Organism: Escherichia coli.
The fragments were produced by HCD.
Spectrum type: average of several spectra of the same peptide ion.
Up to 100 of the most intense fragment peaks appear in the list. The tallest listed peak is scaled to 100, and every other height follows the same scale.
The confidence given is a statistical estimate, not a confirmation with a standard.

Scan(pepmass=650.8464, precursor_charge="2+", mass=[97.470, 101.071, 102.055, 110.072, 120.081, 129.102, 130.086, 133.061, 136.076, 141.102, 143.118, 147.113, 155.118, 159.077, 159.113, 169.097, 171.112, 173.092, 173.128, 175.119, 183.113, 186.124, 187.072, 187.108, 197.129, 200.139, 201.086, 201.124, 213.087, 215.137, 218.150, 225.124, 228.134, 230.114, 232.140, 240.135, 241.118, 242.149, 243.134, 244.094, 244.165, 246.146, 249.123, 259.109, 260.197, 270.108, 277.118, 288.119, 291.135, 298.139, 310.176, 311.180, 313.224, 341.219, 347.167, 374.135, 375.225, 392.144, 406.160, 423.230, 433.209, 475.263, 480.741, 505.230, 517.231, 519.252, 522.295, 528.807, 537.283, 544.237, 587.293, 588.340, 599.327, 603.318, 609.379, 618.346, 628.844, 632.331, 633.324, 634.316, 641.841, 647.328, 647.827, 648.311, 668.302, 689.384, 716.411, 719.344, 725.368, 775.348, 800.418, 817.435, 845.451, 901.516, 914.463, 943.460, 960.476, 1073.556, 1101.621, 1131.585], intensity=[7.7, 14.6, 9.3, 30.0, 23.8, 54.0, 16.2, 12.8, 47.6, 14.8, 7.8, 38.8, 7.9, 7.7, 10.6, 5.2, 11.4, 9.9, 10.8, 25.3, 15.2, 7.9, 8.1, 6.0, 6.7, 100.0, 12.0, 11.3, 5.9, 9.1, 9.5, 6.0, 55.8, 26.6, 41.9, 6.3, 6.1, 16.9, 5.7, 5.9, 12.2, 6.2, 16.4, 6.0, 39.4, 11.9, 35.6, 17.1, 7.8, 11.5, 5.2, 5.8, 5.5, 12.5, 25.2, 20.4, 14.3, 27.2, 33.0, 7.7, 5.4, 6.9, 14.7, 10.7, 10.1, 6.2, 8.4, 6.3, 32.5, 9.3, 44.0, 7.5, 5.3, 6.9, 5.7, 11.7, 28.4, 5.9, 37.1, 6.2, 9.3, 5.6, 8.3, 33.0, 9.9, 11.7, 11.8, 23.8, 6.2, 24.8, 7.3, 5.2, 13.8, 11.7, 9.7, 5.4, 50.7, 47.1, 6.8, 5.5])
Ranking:
#1 NILN[Deamidated]ELQKDGR: near certain, 99%
PTMs: deamidation on N4 | Calculated monoisotopic mass: 1299.6783 Da | Matched intensity: 30% | Cleavages seen: 9 of 10 | Protein match: Leucine-responsive regulatory protein (lrp, P0ACJ0) | Residues: 18-28 | Species: Escherichia coli
Peaks accounted for:
ion	m/z
y_1	175.119
y_2	232.140
y_3	347.167
y_4	475.263
y_5	603.318
y_6	716.411
y_7	845.451
y_7(2+)	423.230
y_8	960.476
y_8(2+)	480.741
y_9	1073.556
y_9(2+)	537.283
b_2	228.134
b_3	341.219
a_2	200.139
a_3	313.224
parent-H2O(2+)	641.841
Q immonium	101.071
E immonium	102.055